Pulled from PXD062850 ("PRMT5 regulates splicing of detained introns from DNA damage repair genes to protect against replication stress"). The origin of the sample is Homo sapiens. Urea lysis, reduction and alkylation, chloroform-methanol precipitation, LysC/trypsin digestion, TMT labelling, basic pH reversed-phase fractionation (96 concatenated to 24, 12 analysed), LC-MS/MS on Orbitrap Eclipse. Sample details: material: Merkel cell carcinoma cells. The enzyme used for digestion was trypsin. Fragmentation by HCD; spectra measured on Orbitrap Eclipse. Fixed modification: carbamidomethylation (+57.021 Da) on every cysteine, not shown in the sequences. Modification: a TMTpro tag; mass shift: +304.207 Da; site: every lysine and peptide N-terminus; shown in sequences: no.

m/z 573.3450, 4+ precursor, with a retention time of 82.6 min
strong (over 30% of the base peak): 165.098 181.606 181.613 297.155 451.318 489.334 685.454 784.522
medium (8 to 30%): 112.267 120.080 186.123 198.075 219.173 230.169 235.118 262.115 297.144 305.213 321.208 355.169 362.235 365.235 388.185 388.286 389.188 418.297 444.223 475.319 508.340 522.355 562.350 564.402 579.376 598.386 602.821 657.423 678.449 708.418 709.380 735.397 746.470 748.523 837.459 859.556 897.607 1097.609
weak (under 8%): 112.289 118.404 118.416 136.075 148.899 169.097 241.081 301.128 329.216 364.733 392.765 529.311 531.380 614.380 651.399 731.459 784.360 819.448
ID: LAPVVIPAQFLEEQK
Chance of being right: 0.99
PTMs: only the fixed ones; Elemental formula: C95[13C]14H178N20[15N]4O28; Monoisotopic mass: 2289.3593 Da; Precursor mass error: -3.7 ppm; Cleavages seen: 10 of 14; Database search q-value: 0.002; Protein match: Disks large homolog 5 (DLG5, Q8TDM6); Location: 1123-1137; Species: Homo sapiens; Order not fixed by the main ion series: P3-V4, P7-Q9, F10-L11
Interpreted peaks: [(451.318, "y1"), (489.334, "b2"), (685.454, "b4"), (784.522, "b5"), (297.155, "int PAQ"), (418.297, "b1"), (120.080, "imm(F)"), (444.223, "int PAQF"), (579.376, "y2"), (837.459, "y4"), (305.213, "whole tag"), (708.418, "y3"), (897.607, "b6"), (562.350, "y2-NH3"), (1097.609, "y6"), (819.448, "y4-H2O")]